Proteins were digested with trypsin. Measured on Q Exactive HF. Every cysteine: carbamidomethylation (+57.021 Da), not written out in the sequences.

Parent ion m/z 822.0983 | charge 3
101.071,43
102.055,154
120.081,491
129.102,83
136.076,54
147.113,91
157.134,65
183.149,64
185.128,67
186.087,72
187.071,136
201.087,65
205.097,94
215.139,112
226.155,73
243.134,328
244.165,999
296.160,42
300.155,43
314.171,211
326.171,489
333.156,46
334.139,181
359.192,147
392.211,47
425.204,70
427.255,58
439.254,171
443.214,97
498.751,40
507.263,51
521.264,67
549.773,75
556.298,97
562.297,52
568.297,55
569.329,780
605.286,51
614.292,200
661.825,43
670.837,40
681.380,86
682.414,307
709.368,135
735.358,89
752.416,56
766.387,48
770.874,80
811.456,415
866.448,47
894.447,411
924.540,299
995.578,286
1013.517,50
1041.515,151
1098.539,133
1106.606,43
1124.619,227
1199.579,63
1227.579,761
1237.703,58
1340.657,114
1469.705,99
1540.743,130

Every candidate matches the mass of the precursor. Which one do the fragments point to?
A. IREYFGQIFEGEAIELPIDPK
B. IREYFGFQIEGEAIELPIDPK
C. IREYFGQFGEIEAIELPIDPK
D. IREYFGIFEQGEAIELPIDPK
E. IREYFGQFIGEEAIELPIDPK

Candidate C.

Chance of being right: 0.99
Peak identities:
Imm-Q 101.071
Imm-E 102.055
Imm-F 120.081
y1-H2O 129.102
Imm-Y 136.076
y1 147.113
internal AI-CO 157.134
internal AI 185.128
internal GQ 186.087
internal GE 187.071
internal EA 201.087
internal FG 205.097
internal EI-CO 215.139
y2-H2O 226.155
internal EI 243.134
y2 244.165
internal IEA-H2O 296.160
internal GEI 300.155
internal IEA 314.171
internal PID 326.171
internal FGQ 333.156
internal FGE 334.139
y3 359.192
internal IEAI 427.255
internal LPID 439.254
internal EIEA 443.214
b8++ 521.264
b9++ 549.773
b4 562.297
y5 569.329
b10-H2O++ 605.286
b10++ 614.292
b11-H2O++ 661.825
b11++ 670.837
y6 682.414
b5 709.368
b12++ 735.358
b6 766.387
b13++ 770.874
y7 811.456
a7 866.448
b7 894.447
y8 924.540
y9 995.578
a8 1013.517
b8 1041.515
b9 1098.539
y10-H2O 1106.606
y10 1124.619
a10 1199.579
b10 1227.579
y11 1237.703
b11 1340.657
b12 1469.705
b13 1540.743